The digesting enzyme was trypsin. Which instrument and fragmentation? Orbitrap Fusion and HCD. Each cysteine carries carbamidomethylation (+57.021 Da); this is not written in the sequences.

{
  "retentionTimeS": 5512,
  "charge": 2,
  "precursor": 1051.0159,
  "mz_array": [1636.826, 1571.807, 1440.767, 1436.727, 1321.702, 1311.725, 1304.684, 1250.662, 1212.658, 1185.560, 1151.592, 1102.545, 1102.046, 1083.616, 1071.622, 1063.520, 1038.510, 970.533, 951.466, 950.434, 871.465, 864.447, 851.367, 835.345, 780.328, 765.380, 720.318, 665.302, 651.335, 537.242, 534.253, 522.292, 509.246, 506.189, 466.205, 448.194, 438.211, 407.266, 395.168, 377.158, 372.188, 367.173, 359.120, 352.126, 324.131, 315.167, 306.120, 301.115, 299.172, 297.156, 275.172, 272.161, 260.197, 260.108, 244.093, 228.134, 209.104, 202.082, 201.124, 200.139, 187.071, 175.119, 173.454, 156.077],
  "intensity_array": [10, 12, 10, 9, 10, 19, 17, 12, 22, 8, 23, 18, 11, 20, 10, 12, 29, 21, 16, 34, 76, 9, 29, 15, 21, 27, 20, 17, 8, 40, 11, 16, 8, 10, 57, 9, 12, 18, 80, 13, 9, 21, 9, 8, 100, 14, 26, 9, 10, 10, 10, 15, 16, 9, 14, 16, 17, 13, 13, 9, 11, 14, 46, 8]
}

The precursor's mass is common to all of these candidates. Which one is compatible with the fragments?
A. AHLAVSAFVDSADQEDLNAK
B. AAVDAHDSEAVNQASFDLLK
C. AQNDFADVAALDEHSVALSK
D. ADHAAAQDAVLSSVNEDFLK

Answer D: ADHAAAQDAVLSSVNEDFLK.

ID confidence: secure
Ion assignments: b3 = 324.13; b4 = 395.17; b5 = 466.21; b6 = 537.24; b10 = 950.43; b9 = 851.37; y9 = 1038.51; y6 = 765.38; b3-H2O = 306.12; y10 = 1151.59; b8 = 780.33; a4 = 367.17; y3 = 407.27; internal HA = 209.10; b7 = 665.30; y12-NH3 = 1304.68; y2 = 260.20; y4 = 522.29; internal QD = 244.09; b4-H2O = 377.16; internal LS = 201.12; b11 = 1063.52; y11 = 1250.66; a5 = 438.21; b2 = 187.07; y12 = 1321.70; internal NEDF = 506.19; y7 = 864.45; internal NED = 359.12; b5-H2O = 448.19; y13 = 1436.73; y5 = 651.34; a6 = 509.25